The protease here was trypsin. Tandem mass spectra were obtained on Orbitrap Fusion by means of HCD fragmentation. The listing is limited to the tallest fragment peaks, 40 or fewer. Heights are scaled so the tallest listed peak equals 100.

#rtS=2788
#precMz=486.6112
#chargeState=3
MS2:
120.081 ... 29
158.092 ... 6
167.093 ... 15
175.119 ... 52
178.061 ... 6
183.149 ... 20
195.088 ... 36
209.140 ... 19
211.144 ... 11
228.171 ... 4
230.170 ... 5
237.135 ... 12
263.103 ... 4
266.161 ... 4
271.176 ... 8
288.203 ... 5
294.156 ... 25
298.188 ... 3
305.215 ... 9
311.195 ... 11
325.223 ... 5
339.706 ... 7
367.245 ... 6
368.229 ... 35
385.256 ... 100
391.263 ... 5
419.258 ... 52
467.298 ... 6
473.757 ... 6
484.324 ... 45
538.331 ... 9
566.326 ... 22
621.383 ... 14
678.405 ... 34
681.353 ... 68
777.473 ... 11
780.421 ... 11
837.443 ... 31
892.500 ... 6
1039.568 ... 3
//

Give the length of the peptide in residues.
10 residues long.

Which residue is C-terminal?
Residue: arginine (R).

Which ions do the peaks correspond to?
y1 at 175.119, y2 at 288.203, y3 at 385.256, y4 at 484.324, y5 at 621.383, y5²⁺ at 311.195, y6 at 678.405, y6²⁺ at 339.706, y7 at 777.473, y8 at 892.500, y9 at 1039.568, b1 at 419.258, b2 at 566.326, b3 at 681.353, b4 at 780.421, b5 at 837.443, y1-NH3 at 158.092, y2-NH3 at 271.176, y3-H2O at 367.245, y3-NH3 at 368.229, y4-NH3 at 467.298, a1 at 391.263, a2 at 538.331, int GH-CO at 167.093, int PI-CO at 183.149, int GH at 195.088, int HV-CO at 209.140, int PI at 211.144, int HV at 237.135, int FD at 263.103, int VGH at 294.156, immonium F at 120.081, whole tag at 305.215

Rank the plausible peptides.
1. [TMTpro]-NFDVGHVPIR | 99%

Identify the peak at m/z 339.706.
That peak, m/z 339.706, is y6²⁺: the last 6 residues (GHVPIR), charge 2+.

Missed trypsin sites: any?
No missed cleavages.

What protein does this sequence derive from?
Methionine aminopeptidase 2 (Metap2, P38062), residues 386 to 395.

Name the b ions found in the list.
b1, b2, b3, b4 and b5.